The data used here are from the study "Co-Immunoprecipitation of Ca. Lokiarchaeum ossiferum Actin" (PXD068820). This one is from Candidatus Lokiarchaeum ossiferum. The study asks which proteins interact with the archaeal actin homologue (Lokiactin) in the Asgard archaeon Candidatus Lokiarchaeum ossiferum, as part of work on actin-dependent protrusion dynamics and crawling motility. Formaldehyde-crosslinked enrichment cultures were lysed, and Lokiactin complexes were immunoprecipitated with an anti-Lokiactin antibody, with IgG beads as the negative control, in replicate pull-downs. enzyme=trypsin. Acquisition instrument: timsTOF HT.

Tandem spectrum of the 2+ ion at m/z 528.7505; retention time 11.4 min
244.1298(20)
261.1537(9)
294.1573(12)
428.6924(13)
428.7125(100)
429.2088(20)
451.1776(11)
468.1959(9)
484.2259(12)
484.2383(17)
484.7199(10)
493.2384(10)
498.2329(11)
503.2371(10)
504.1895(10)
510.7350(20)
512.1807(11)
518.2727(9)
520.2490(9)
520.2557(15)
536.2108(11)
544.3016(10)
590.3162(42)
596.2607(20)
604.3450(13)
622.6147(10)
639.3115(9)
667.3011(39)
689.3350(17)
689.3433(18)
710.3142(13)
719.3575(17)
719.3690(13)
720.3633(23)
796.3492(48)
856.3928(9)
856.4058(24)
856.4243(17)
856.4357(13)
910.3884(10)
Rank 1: AEHESLENK (confidence 0.99)
Mods: none
Molecular formula: C43H69N13O18
Theoretical neutral mass: 1055.4884 Da
Share of listed intensity explained: 50%
Bond coverage: 7 of 8
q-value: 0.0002
Residues the ladder does not order: S5-L6
Peak assignments: 261.1537 y2 | 590.3162 y5 | 719.3575 y6 | 856.4243 y7 | 428.7125 y7^2 | 493.2384 y8^2 | 667.3011 b6 | 796.3492 b7 | 910.3884 b8 | 244.1298 y2-NH3 | 484.2259 y8-H2O^2 | 484.7199 y8-NH3^2 | 536.2108 b5-H2O | 639.3115 a6